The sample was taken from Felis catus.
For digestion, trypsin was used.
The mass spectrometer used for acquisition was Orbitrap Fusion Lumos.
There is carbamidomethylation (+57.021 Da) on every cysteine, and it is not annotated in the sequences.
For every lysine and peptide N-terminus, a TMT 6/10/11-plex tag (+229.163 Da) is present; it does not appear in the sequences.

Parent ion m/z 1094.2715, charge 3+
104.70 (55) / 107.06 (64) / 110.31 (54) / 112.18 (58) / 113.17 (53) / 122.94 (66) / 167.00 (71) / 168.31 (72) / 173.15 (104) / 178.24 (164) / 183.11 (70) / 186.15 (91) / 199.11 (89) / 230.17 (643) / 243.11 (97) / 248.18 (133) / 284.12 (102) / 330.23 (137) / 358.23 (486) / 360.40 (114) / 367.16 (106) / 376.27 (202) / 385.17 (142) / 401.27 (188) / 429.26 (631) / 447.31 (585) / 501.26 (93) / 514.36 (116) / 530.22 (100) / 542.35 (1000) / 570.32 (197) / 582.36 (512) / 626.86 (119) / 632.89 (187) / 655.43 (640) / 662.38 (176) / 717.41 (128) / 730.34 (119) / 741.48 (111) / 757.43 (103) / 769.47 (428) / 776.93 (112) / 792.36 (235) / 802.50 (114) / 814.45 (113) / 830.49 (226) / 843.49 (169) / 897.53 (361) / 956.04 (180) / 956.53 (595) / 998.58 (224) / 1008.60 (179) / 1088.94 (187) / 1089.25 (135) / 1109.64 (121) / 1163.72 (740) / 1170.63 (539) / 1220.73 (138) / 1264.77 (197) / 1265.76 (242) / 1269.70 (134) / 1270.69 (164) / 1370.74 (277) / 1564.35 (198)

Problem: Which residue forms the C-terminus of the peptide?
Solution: Lysine, i.e. K.

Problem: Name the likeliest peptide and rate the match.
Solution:
* QALLNQTGDVTPEGTYVTPFKDAK: almost certain

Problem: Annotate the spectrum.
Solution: b3 542.35; y6 1163.72; whole tag 230.17; b4 655.43; b2 429.26; y2 447.31; b9 1170.63; y6^2+ 582.36; b1 358.23; b5 769.47; b6 897.53; b11 1370.74; y7 iso1 1265.76; b7 998.58; y1 376.27; y7 1264.77; a2 401.27; y7^2+ 632.89; y13^2+ 956.04; int. TPEG 385.17; a1 330.23; b10 1269.70; int. PFKD 717.41; a3 514.36; a5 741.48; int. PEG 284.12; int. NQ 243.11; int. TP 199.11

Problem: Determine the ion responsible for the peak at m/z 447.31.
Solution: Ion: y2. m/z: 447.31. Corresponds to the last 2 residues (AK), charge 1+.

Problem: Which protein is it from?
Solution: Acyl-coenzyme A oxidase (ACOX3, A0ABI7Z2U2), residues 271 to 294.

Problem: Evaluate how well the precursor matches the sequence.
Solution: The mass error is -1.0 ppm, as the calculated m/z is 1094.2726.

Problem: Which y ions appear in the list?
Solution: y1, y2, y6, y7 and y13.